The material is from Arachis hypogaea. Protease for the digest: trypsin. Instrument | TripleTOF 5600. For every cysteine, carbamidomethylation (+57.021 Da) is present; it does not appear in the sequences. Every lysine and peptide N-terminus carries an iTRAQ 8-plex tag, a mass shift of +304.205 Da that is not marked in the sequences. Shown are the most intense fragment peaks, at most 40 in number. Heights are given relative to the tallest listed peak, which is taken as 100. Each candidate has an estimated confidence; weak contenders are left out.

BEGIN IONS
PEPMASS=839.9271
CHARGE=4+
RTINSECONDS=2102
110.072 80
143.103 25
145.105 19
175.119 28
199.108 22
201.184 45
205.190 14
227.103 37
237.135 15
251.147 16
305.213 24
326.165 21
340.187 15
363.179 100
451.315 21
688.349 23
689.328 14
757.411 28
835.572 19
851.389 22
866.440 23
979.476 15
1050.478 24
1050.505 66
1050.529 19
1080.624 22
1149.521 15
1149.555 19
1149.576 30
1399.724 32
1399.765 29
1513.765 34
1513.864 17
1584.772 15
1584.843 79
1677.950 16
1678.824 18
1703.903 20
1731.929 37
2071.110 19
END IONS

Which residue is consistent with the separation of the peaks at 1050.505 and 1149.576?
They sit 99.071 apart, and that matches valine (V) (residue mass 99.068).

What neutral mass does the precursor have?
Computed: 3355.679 Da. Method: (m/z − 1.00728) × 4.

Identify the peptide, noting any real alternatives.
KVEDFGDGGAFPEIHVAQYPLDMGR (confident)

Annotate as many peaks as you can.
110.072 (immonium H), 175.119 (y1), 199.108 (internal PE-CO), 227.103 (internal PE), 237.135 (internal HV), 305.213 (intact tag), 340.187 (internal PEI), 363.179 (y3), 688.349 (y6), 757.411 (b9++), 979.476 (y8), 1050.505 (y9), 1149.576 (y10), 1399.724 (y12), 1399.765 (b7), 1584.843 (b10), 1731.929 (b11), 2071.110 (b14)

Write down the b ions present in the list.
b7, b9, b10, b11 and b14.

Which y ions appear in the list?
y1, y3, y6, y8, y9, y10 and y12.

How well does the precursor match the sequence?
m/z calculated: 839.9353. Resulting error: -9.8 ppm.

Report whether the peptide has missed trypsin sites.
Cleavage did not occur after K1; the total is 1.